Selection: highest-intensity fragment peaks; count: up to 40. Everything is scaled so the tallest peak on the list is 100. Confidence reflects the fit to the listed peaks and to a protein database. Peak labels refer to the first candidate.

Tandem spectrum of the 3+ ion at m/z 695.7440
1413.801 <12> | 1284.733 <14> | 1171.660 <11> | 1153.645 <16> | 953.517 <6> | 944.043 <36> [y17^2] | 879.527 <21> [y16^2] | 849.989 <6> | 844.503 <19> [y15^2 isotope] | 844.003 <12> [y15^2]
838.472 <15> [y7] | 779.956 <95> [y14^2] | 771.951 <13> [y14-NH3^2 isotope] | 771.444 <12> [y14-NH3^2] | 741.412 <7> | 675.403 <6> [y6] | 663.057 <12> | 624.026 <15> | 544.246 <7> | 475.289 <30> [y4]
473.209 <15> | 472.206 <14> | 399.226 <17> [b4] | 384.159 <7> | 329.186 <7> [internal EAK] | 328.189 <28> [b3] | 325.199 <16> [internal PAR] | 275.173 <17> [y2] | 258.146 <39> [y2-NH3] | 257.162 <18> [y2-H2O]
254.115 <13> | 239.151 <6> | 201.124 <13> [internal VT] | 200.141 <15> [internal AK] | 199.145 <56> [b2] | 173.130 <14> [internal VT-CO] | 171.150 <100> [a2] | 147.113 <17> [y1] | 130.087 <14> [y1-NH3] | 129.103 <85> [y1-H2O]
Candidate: VVEAKPARPVTVYSISLQK, almost certain, 99%
Error: +5.2 ppm; Protein match: Pseudouridylate synthase TRUB1 (TRUB1, Q8WWH5); Location: 219-237; Organism: Homo sapiens; Order taken from the database: P6-V12, S14-I15, S16-L17

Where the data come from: Biological source: Homo sapiens. Ion dissociation was performed by HCD.